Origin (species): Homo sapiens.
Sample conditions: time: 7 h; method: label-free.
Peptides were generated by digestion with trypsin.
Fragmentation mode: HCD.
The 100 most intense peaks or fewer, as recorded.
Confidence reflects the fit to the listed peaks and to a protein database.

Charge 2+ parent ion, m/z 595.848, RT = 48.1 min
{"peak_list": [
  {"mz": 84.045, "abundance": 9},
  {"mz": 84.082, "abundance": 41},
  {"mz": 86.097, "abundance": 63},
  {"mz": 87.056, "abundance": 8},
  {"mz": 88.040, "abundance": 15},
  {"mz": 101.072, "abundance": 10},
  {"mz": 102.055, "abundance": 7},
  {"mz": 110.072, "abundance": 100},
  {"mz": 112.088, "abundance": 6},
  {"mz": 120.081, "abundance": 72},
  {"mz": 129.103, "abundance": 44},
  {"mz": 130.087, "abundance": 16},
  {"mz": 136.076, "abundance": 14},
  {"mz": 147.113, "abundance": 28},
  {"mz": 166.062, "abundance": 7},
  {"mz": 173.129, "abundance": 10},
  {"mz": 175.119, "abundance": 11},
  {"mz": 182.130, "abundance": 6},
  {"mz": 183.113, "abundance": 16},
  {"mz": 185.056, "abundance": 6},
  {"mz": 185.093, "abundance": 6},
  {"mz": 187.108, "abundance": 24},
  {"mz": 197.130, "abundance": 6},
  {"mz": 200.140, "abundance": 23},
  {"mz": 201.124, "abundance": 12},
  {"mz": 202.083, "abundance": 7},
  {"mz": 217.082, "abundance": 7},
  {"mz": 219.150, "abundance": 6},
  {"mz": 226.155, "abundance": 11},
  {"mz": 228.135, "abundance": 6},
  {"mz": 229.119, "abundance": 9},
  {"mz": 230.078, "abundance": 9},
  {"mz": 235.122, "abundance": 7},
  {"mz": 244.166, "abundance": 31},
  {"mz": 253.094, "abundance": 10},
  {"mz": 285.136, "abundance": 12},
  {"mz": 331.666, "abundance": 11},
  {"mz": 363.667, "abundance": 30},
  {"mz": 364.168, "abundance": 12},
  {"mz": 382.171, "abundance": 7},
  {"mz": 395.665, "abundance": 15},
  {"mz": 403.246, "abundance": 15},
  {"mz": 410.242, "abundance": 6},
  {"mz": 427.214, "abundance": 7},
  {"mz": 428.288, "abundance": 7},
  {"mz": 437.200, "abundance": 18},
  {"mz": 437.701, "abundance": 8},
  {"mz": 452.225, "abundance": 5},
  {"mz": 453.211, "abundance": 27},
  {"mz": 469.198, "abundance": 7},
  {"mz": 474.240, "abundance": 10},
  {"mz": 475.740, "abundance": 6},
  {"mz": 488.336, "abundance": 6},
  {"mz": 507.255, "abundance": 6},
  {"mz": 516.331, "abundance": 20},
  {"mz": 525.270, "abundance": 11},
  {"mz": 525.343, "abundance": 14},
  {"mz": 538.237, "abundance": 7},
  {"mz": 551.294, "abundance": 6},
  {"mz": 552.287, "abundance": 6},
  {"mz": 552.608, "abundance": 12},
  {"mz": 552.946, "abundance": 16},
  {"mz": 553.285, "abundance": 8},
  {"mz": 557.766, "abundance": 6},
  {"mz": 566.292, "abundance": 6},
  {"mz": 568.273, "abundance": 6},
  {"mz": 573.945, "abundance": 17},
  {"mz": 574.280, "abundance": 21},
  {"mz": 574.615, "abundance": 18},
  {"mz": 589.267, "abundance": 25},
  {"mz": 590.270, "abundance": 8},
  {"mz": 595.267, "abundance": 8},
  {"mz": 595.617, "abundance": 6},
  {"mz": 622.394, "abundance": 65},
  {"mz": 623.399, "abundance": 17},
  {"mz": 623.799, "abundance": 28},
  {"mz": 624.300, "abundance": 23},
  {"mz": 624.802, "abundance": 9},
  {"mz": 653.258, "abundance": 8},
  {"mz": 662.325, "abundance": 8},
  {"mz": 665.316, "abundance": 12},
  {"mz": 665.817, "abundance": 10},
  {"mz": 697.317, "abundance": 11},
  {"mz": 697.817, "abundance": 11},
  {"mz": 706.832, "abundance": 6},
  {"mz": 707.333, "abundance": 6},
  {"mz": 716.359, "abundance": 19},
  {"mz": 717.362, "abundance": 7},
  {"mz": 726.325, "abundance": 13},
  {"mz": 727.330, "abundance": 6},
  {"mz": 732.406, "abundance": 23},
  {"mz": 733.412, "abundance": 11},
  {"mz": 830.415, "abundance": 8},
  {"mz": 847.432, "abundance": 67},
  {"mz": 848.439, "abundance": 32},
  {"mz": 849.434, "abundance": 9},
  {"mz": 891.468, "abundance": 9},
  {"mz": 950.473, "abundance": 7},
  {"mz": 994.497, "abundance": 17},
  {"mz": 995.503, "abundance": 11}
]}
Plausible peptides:
* QVGNAVPPPLAK, very likely, 90%
Modifications: none | Chemical formula: C54H91N15O15 | Theoretical neutral mass: 1189.6819 Da | Share of listed intensity explained: 26% | Backbone bonds with an ion: 5 of 11 | Protein: DNA (cytosine-5)-methyltransferase 1 (DNMT1, P26358) | Residues: 1575-1586 | Stretches of unproven order: Q1-V2, G3-V6, P9-A11
Identified fragments:
* 84.045 = imm(Q-NH3)
* 84.082 = imm(K-NH3)
* 86.097 = imm(L/I)
* 87.056 = imm(N)
* 101.072 = a1
* 129.103 = y1-H2O
* 130.087 = y1-NH3
* 147.113 = y1
* 200.140 = a2
* 201.124 = y2-NH3
* 228.135 = b2
* 382.171 = b4-NH3
* 428.288 = y4
* 452.225 = b5-H2O
* 453.211 = b5-NH3
* 525.343 = y5
* 551.294 = b6-H2O
* 622.394 = y6
* 623.399 = y6 isotope
Probably co-isolated: RVFITDDFHDM[+15.9949]M[+15.9949]PK, charge 3, m/z 595.28; its peaks: y2 244.166, b3 403.246, b4 516.331, y4 538.237, b6 732.406, b7 847.432, b8 994.497